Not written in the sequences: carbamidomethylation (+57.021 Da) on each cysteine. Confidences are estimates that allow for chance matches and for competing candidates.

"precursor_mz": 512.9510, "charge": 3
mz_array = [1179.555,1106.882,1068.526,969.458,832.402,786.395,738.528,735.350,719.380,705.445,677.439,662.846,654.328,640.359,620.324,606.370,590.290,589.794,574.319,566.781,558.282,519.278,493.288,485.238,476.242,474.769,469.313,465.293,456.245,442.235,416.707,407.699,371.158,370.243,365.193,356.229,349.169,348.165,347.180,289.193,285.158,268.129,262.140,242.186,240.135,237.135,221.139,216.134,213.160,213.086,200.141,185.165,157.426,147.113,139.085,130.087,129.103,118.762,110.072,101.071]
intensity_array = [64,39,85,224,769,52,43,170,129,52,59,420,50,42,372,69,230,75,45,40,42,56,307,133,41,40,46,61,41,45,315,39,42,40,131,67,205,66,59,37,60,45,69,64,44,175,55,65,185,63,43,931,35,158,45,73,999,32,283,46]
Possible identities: {"VLKQVHPDTGISS[Formyl]K": 0.65, "VLKQVHPDTGIS[Formyl]SK": 0.20}
The doubt is over which residue is modified.
Annotated peaks under the best match: [(147.113, "y(1)"), (262.140, "y(2)"), (349.169, "y(3)"), (519.278, "y(5)"), (620.324, "y(6)"), (735.350, "y(7)"), (832.402, "y(8)"), (416.707, "y(8)^2+"), (969.458, "y(9)"), (485.238, "y(9)^2+"), (1068.526, "y(10)"), (662.846, "y(12)^2+"), (442.235, "y(12)^3+"), (719.380, "y(13)^2+"), (213.160, "b(2)"), (469.313, "b(4)"), (705.445, "b(6)"), (129.103, "y(1)-18"), (130.087, "y(1)-17"), (407.699, "y(8)-18^2+"), (1179.555, "y(11)-17"), (589.794, "y(11)-18^2+"), (590.290, "y(11)-17^2+"), (654.328, "y(12)-17^2+"), (185.165, "a(2)"), (213.086, "internal-PD"), (237.135, "internal-VH"), (242.186, "internal-LK"), (356.229, "internal-KQV"), (365.193, "internal-QVH"), (370.243, "internal-LKQ"), (371.158, "internal-PDTG"), (493.288, "internal-KQVH"), (101.071, "imm Q"), (110.072, "imm H")]

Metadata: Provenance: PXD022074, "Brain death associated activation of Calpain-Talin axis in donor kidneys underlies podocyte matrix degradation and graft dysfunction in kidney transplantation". Species sampled: Homo sapiens. Experimental condition: run type: fraction series; material: kidney cortex biopsy, pooled; fraction: gel slice 22. Proteins were cut into peptides with trypsin. Spectra from Q Exactive HF.